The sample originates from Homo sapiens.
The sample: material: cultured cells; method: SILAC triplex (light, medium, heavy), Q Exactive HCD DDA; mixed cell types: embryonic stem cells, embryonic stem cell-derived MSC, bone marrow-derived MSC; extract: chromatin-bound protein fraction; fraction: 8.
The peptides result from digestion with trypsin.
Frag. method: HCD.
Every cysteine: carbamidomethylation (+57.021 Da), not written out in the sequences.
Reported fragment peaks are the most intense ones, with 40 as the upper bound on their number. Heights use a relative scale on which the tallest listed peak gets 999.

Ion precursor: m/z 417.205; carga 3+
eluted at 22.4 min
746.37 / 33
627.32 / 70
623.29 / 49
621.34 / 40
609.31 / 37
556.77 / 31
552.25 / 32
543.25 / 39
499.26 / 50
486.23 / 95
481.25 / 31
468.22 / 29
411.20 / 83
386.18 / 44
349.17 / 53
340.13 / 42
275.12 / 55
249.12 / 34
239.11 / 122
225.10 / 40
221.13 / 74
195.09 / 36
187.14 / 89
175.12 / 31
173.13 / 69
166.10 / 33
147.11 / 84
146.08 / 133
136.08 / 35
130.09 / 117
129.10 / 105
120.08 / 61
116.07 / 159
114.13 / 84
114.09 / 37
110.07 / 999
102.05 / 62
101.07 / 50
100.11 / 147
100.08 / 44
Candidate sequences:
  HTFLQHHSDK (99%)
PTMs: none
Theoretical neutral mass: 1248.6000 Da
Explained intensity: 70%
Cleavages seen: 8 of 9
From protein: Platelet-derived growth factor receptor beta (PDGFRB, P09619)
Organism: Homo sapiens
Observed mass: 1248.593 Da
Residues whose order the peaks leave open: S8-D9
Peak labels:
y1+	147.11
y3+	349.17
y4+	486.23
y5+	623.29
y9++	556.77
b2+	239.11
b3+	386.18
b4+	499.26
b5+	627.32
b9++	552.25
y1-H2O+	129.10
y1-NH3+	130.09
y4-H2O+	468.22
b4-H2O+	481.25
b5-H2O+	609.31
b6-H2O+	746.37
b9-H2O++	543.25
precursor-H2O+++	411.20
internal-TF-CO	221.13
internal-HS	225.10
internal-TF	249.12
internal-HH	275.12
Q immonium	101.07
H immonium	110.07
F immonium	120.08